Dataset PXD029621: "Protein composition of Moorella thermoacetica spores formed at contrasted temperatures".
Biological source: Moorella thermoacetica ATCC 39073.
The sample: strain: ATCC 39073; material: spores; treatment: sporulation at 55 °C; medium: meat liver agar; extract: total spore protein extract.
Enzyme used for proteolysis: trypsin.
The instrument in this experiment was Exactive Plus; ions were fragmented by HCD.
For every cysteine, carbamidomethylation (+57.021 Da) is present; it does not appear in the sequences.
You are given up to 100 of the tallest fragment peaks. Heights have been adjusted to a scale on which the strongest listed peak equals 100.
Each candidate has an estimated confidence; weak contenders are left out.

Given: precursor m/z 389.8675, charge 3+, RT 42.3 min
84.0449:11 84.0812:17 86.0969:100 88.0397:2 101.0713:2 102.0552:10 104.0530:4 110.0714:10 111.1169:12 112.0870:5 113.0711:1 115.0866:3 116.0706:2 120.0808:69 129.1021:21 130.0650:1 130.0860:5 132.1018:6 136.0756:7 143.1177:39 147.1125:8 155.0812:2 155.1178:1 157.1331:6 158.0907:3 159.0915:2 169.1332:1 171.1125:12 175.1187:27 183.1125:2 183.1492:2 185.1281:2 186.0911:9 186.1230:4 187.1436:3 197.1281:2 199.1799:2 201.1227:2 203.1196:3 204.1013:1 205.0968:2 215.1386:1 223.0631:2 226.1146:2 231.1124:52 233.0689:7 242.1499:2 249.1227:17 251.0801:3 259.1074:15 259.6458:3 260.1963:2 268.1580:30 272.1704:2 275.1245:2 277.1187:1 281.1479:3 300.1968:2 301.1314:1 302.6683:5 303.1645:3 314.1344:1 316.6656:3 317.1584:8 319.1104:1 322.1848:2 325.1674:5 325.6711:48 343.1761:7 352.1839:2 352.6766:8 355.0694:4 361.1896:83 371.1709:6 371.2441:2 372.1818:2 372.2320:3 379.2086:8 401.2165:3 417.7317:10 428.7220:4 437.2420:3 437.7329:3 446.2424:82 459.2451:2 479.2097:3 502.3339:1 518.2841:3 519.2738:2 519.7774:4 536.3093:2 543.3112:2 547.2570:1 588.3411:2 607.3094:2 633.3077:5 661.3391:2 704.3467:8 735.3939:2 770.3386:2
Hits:
1) EFGLADRGFR	near certain
Error: -2.2 ppm; Explained intensity: 69%; Observed mass: 1166.581 Da; Residues the ladder does not order: none
Matched peaks:
| m/z | ion |
|---|---|
| 86.10 | immonium L/I |
| 361.19 | y6^2 |
| 446.24 | y8^2 |
| 120.08 | immonium F |
| 325.67 | y5^2 |
| 143.12 | internal GL-CO |
| 268.16 | y4^2 |
| 175.12 | y1 |
| 249.12 | a2 |
| 259.11 | b2-H2O |
| 171.11 | internal GL |
| 84.04 | immonium E-H2O |
| 417.73 | y7^2 |
| 102.06 | a1 |
| 704.35 | y6-NH3 |
| 352.68 | y6-NH3^2 |
| 379.21 | y3 |
| 317.16 | y5-NH3^2 |
| 157.13 | internal LA-CO |
| 633.31 | y5-NH3 |
| 112.09 | immonium R-NH3 |
| 519.78 | y9^2 |
| 437.24 | y8-H2O^2 |
| 316.67 | y5-H2O^2 |
| 518.28 | y4-NH3 |
| 158.09 | y1-NH3 |
| 437.73 | y8-NH3^2 |
| 259.65 | y4-NH3^2 |
| 322.18 | y2 |
| 205.10 | internal FG |
| 242.15 | internal GLA |
| 352.18 | y6-H2O^2 |
| 185.13 | internal LA |
| 88.04 | immonium D |
| 277.12 | b2 |